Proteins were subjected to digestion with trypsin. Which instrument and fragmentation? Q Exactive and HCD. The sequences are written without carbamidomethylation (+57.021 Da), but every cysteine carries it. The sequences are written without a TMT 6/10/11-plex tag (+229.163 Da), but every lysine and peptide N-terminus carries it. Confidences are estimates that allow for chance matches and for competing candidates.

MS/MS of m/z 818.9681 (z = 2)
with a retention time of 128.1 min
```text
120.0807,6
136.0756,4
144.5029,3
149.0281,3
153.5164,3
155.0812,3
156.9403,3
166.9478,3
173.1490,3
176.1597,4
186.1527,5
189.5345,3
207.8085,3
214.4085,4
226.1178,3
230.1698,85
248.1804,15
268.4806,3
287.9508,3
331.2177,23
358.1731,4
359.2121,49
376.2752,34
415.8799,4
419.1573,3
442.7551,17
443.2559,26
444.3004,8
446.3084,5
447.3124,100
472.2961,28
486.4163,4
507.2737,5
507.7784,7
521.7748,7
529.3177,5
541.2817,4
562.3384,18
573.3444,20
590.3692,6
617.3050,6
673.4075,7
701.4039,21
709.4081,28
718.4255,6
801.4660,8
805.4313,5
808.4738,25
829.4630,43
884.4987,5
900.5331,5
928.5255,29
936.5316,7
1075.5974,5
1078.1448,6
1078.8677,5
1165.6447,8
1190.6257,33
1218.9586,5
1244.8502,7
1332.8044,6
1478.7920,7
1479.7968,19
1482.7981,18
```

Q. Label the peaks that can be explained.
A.
120.0807 Imm-F
230.1698 cleaved tag
331.2177 a1
358.1731 int(TQQ)
359.2121 b1
376.2752 y1
444.3004 a2
447.3124 y2
472.2961 b2
562.3384 y3
573.3444 b3
673.4075 a4
701.4039 b4
709.4081 y4
801.4660 a5
808.4738 y5
829.4630 b5
900.5331 a6
928.5255 b6
936.5316 y6
1075.5974 b7
1165.6447 y8
1190.6257 b8

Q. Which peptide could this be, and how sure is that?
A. ELTQQVFDAK, near certain

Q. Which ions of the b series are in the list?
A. b1, b2, b3, b4, b5, b6, b7 and b8.

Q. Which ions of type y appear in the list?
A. y1, y2, y3, y4, y5, y6 and y8.

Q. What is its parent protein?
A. Tubulin beta chain (TUBB, P07437), residues 288 to 297.